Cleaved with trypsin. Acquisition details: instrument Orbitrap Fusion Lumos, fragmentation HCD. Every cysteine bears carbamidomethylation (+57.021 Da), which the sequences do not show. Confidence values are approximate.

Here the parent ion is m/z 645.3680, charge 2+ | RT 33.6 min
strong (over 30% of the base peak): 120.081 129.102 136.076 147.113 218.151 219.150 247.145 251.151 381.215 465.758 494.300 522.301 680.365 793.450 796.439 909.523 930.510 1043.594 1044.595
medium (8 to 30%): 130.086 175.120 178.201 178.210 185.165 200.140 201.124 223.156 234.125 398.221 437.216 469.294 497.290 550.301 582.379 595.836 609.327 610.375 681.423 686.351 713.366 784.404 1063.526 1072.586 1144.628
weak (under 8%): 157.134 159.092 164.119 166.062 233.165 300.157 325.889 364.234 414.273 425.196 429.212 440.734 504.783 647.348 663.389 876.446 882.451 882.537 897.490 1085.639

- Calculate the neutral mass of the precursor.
  1288.721 Da, obtained as 2 × (m/z − 1.00728).

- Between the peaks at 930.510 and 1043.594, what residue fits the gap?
  That is a gap of 113.084, so it matches leucine or isoleucine (L/I) (residue mass 113.084).

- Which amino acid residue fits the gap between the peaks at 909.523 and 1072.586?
  Difference 163.063, in line with tyrosine (Y) (residue mass 163.063).

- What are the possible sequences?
  VFLHLADIYAK, 99%

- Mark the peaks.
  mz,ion
147.113,y1
218.151,y2
381.215,y3
494.300,y4
609.327,y5
680.365,y6
793.450,y7
930.510,y8
465.758,y8^2
1043.594,y9
522.301,y9^2
595.836,y10^2
247.145,b2
497.290,b4
610.375,b5
796.439,b7
909.523,b8
1072.586,b9
129.102,y1-H2O
130.086,y1-NH3
200.140,y2-H2O
201.124,y2-NH3
219.150,a2
469.294,a4
582.379,a5
1044.595,a9
223.156,LH-CO internal
251.151,LH internal
300.157,LAD internal
364.234,LHL internal
398.221,FLH internal
437.216,HLAD internal
120.081,imm(F)
136.076,imm(Y)

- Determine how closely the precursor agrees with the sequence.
  Calc. m/z 645.3663, error +2.7 ppm.

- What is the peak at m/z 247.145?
  The signal at m/z 247.145 is annotated b2: the first 2 residues (VF), charge 1+.